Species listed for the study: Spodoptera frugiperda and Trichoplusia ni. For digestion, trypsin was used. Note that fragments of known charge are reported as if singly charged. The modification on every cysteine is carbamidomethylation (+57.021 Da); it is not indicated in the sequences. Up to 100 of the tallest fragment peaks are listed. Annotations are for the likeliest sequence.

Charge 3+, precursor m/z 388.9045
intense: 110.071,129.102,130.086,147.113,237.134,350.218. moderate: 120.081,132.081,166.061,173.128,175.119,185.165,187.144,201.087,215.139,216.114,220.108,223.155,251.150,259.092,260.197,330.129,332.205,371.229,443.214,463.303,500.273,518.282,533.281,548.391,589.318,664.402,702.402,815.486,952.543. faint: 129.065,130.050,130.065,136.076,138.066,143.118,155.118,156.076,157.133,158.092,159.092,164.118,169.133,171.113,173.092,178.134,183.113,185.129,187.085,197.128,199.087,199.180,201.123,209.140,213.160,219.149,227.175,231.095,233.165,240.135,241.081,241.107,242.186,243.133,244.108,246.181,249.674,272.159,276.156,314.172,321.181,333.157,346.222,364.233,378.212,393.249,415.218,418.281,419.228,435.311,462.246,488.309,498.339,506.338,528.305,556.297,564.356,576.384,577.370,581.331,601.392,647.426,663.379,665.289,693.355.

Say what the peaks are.
147.113 is y1 | 260.197 is y2 | 518.282 is y4 | 589.318 is y5 | 702.402 is y6 | 815.486 is y7 | 952.543 is y8 | 213.160 is b2 | 350.218 is b3 | 463.303 is b4 | 576.384 is b5 | 647.426 is b6 | 129.102 is y1-H2O | 130.086 is y1-NH3 | 242.186 is y2-H2O | 371.229 is y3-H2O | 500.273 is y4-H2O | 332.205 is b3-H2O | 185.165 is a2 | 548.391 is a5 | 157.133 is int. LA-CO | 173.092 is int. AE-CO | 185.129 is int. LA | 199.180 is int. IL-CO | 201.087 is int. AE | 209.140 is int. VH-CO | 215.139 is int. EI-CO | 223.155 is int. HI-CO | 227.175 is int. IL | 237.134 is int. VH | 241.081 is int. EE-H2O | 243.133 is int. EI | 251.150 is int. HI | 259.092 is int. EE | 314.172 is int. LAE | 330.129 is int. AEE | 364.233 is int. HIL | 443.214 is int. LAEE | 110.071 is immonium H

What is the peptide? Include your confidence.
LVHILAEEIK - high, 99%